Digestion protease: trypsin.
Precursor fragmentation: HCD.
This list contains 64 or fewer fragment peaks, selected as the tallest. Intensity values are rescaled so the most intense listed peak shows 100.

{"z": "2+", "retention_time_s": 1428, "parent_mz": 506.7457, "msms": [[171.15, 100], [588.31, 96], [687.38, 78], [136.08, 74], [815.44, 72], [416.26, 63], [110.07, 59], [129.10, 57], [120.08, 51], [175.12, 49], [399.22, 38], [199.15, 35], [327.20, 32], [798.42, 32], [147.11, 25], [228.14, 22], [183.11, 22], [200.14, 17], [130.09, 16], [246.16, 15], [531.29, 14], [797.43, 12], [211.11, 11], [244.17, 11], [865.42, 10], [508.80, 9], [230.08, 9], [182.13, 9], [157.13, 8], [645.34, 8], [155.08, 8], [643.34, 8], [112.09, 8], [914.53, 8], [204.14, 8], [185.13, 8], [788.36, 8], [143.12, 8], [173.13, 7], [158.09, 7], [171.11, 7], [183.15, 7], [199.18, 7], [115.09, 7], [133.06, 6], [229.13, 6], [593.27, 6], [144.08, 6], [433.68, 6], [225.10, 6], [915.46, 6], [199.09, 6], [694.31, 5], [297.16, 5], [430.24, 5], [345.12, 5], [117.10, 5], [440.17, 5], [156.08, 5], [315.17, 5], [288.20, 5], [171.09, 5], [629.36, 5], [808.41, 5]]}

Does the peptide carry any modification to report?
None to report.

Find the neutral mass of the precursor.
Neutral mass: 1011.477 Da; formula: (m/z − 1.00728) × 2.

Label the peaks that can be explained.
y1 +R 175.12
y2 +I 288.20
y4 +NE 531.29
y5 +N 645.34
y6 +Y 808.41
y7 +G 865.42
y1-17 158.09
Imm-R-17 112.09
Imm-F 120.08
Imm-Y 136.08

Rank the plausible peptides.
FGYNNEIR (confidence 0.99)

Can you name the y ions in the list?
y1, y2, y4, y5, y6 and y7.

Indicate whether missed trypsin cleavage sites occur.
Count: 0.

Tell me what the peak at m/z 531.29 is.
mz=531.29; ion=y4; description=the last 4 residues (NEIR), charge 1+